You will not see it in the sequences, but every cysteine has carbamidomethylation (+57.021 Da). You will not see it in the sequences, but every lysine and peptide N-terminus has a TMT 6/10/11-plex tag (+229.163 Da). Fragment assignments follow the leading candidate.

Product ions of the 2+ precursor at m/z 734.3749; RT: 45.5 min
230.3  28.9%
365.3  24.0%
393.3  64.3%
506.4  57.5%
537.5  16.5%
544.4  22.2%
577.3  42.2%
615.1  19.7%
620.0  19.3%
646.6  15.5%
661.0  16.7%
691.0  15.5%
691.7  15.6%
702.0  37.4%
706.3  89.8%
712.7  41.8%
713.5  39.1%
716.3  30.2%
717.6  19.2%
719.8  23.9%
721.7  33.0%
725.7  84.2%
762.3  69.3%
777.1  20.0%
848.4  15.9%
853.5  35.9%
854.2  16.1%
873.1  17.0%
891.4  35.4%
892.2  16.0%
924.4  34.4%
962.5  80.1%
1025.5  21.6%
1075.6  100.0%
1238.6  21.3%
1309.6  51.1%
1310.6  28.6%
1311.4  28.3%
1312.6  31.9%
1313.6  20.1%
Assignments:
  544.4 y5
  615.1 y6 +A
  762.3 y7 +F
  891.4 y8 +E
  962.5 y9 +A
  1075.6 y10 +L
  393.3 b1 +Y
  506.4 b2 +L
  577.3 b3 +A
  706.3 b4 +E
  853.5 b5 +F
  924.4 b6 +A
  1025.5 b7 +T
  365.3 a1
  725.7 parent-18^2
  892.2 y8 13C
Rank 1: YLAEFATGND[Dehydrated]R (likely, 65%); alternatively YLAEFAT[Dehydrated]GNDR (long shot, 10%); alternatively something else (long shot, 25%)
Precursor neutral mass: 1466.735 Da

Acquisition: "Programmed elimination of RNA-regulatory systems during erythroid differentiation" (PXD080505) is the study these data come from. The study covers Homo sapiens and Mus musculus. Recorded for this sample: material: sorted blood reticulocytes; method: TMT multiplexed, SPS-MS3 with FAIMS; fraction: BPRP fraction 06. Digestion enzyme: trypsin. Fragment ions were generated by CID. MS2 resolution: low (0.5 m/z tolerance).